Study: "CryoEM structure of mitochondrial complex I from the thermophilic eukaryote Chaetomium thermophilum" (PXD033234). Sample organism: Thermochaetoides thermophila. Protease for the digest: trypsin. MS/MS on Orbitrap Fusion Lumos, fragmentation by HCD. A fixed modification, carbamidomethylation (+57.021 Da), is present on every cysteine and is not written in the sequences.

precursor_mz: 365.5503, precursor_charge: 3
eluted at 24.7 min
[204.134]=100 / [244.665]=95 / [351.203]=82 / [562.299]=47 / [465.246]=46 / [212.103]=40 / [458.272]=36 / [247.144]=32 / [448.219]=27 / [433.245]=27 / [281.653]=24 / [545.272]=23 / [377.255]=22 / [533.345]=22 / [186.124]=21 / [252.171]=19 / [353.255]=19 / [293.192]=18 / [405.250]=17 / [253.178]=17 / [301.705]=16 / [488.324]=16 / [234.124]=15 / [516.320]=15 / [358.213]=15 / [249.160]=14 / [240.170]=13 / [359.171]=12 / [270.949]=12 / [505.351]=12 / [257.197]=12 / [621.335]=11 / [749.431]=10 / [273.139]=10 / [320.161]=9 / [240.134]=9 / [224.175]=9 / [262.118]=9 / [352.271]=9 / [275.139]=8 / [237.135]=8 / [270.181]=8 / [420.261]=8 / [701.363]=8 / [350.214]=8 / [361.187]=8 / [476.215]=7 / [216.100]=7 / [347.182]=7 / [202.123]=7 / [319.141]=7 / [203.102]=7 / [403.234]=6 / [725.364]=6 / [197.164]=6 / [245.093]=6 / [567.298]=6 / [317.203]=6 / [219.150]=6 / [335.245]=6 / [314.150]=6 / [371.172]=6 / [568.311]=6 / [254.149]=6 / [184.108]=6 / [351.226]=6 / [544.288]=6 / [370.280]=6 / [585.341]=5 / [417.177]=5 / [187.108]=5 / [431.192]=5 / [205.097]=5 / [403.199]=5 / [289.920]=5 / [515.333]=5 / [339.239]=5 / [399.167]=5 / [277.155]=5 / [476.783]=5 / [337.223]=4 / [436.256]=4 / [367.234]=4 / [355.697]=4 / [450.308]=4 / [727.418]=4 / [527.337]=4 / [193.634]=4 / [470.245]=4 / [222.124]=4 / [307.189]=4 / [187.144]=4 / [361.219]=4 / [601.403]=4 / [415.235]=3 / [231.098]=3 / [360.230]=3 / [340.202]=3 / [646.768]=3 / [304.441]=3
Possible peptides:
1. KKLYPNFGK - 99%
Mods: none | Error: +0.6 ppm | Share of listed intensity explained: 42% | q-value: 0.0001 | Protein: V-type proton ATPase subunit (CTHT_0006530, G0RYF7) | Location: 238-246 | Observed mass: 1093.629 Da
Explained peaks: y2 = 204.134; y3 = 351.203; y5 = 562.299; y4 = 465.246; y4-NH3 = 448.219; y5^2+ = 281.653; y5-NH3 = 545.272; b4 = 533.345; y2-H2O = 186.124; b3-NH3 = 353.255; int(KLY) = 405.250; b4-NH3 = 516.320; b2-NH3 = 240.170; int(PNF) = 359.171; a4 = 505.351; b2 = 257.197; y5-NH3^2+ = 273.139; b3-H2O = 352.271; int(NFG) = 319.141; y6 = 725.364; b3 = 370.280; y2-NH3 = 187.108; b4-H2O = 515.333; b6-NH3 = 727.418; b5-NH3^2+ = 307.189